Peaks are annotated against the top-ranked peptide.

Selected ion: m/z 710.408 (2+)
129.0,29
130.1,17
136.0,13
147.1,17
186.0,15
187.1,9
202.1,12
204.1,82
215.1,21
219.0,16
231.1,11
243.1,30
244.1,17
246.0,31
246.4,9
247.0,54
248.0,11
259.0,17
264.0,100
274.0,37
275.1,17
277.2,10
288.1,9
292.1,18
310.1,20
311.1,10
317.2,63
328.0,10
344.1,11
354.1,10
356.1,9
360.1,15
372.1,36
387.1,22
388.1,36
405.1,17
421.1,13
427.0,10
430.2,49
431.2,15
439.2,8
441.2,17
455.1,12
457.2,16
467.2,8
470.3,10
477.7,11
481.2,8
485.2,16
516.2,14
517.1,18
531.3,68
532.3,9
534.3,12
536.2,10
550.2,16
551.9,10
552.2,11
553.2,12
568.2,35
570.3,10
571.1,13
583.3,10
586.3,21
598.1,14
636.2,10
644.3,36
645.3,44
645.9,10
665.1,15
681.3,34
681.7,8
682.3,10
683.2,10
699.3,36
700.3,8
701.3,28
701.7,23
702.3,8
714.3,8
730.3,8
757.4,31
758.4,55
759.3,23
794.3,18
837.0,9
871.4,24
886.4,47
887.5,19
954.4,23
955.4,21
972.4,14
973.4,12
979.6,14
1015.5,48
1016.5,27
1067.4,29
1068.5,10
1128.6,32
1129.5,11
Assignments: 147.1 [y1 +K] | 204.1 [y2 +G] | 317.2 [y3 +L] | 430.2 [y4 +L] | 531.3 [y5 +T] | 644.3 [y6 +L] | 757.4 [y7 +L] | 886.4 [y8 +E] | 1015.5 [y9 +E] | 1128.6 [y10 +L] | 292.1 [b2 +QY] | 405.1 [b3 +L] | 534.3 [b4 +E] | 186.0 [y2-18] | 274.0 [b2-18] | 387.1 [b3-18] | 388.1 [b3-17] | 516.2 [b4-18] | 517.1 [b4-17] | 645.3 [b5-18] | 871.4 [b7-18] | 264.0 [a2] | 701.3 [precursor-18(2+)] | 136.0 [Imm-Y] | 431.2 [y4+i] | 532.3 [y5+i] | 887.5 [y8+i] | 1016.5 [y9+i] | 1129.5 [y10+i]
Possible peptides:
  QYLEELLTLLGK	very high
Calculated mass: 1418.8021 Da | Explained intensity: 45% | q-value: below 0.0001 | Order not fixed by the main ion series: Q1-Y2

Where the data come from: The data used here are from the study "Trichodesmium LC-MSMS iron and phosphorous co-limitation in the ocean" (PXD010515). The sample was taken from Trichodesmium erythraeum IMS101. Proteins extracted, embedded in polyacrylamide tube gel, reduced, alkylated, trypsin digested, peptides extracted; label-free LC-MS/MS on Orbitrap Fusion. The proteins had been digested by trypsin. Mass spectrometer: Orbitrap Fusion. Fragment tolerance: 0.5 m/z.